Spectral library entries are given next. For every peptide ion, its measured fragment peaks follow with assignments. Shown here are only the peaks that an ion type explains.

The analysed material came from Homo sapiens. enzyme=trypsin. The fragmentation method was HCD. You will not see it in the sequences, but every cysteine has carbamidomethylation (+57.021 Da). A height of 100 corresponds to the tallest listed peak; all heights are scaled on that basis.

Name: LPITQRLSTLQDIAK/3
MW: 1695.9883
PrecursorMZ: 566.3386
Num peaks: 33
101.072 2 immonium Q
129.102 12 y1-18
130.086 9 y1-17
147.113 23 y1
183.149 47 a2
200.141 4 y2-18
201.124 2 y2-17
211.144 26 b2
218.150 23 y2
244.094 2 QD internal
294.181 1 PIT-18 internal
312.192 4 PIT internal
331.233 7 y3
357.176 3 LQD internal
446.261 3 y4
505.801 1 b9^2
528.640 100 y14^3
572.830 2 y10^2
574.321 4 y5
636.868 5 y11^2
637.366 6 y11^2 isotope
678.872 3 y12-17^2
683.887 6 b12^2
687.389 86 y12^2
735.424 4 y13-17^2
743.931 70 y13^2
783.451 3 y14-18^2
783.945 3 y14-17^2
788.451 3 y7
792.457 78 y14^2
875.483 3 y8
988.560 1 y9
1366.763 5 b12
Confidence in the match: 0.99

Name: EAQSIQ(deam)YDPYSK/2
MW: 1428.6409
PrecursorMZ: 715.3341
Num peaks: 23
136.077 3 immonium Y
147.114 3 y1
173.093 6 a2
183.078 9 b2-18
198.089 8 QS-18 internal
200.104 9 AQ internal
201.088 4 b2
216.099 5 QS internal
234.147 25 y2
311.138 29 b3-18
329.148 8 b3
398.169 23 b4-18
416.179 7 b4
494.265 100 y4
511.259 5 b5-18
606.290 7 y10-18^2
609.293 17 y5
772.355 32 y6
883.385 5 y7-18
901.404 66 y7
1014.489 22 y8
1101.516 43 y9
1212.555 6 y10-17
Confidence in the match: 0.99